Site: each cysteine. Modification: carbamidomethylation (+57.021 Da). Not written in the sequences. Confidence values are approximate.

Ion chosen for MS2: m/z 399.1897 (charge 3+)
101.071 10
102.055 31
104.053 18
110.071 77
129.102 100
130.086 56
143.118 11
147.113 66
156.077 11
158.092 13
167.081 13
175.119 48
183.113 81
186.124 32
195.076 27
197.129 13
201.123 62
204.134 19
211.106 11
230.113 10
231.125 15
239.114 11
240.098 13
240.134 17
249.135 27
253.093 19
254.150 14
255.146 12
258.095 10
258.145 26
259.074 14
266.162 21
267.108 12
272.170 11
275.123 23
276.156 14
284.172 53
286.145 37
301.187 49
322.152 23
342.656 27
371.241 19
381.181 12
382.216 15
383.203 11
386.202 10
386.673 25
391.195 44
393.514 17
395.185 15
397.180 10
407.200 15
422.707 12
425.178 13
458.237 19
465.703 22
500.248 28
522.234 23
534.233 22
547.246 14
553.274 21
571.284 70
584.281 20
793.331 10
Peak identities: {"y1": 147.113, "y2": 276.156, "y3": 407.200, "y6": 793.331, "y7 2+": 465.703, "y8 2+": 534.233, "b2": 266.162, "b6 2+": 395.185, "y1-H2O": 129.102, "y1-NH3": 130.086, "y2-H2O": 258.145, "b2-NH3": 249.135, "b5-NH3 2+": 322.152, "b6-NH3 2+": 386.673, "prec-NH3 3+": 393.514, "imm Q": 101.071, "imm E": 102.055, "imm M": 104.053, "imm H": 110.071}
ID: KHHEQEMEK, 99%
Mods: none
Molecular formula: C49H78N16O17S
Mass error: +1.8 ppm
Intensity explained: 37%
Cleavages seen: 6 of 8
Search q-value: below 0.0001
From protein: Keratin, type I cytoskeletal 23 (KRT23, Q9C075)
Position in protein: 208-216
Organism: Homo sapiens
Residues whose order the peaks leave open: E4-E6

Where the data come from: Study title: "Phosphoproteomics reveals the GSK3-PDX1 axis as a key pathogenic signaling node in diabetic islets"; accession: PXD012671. The study covers Homo sapiens and Mus musculus. Proteolysis was carried out with trypsin. Acquisition details: instrument Q Exactive, fragmentation HCD.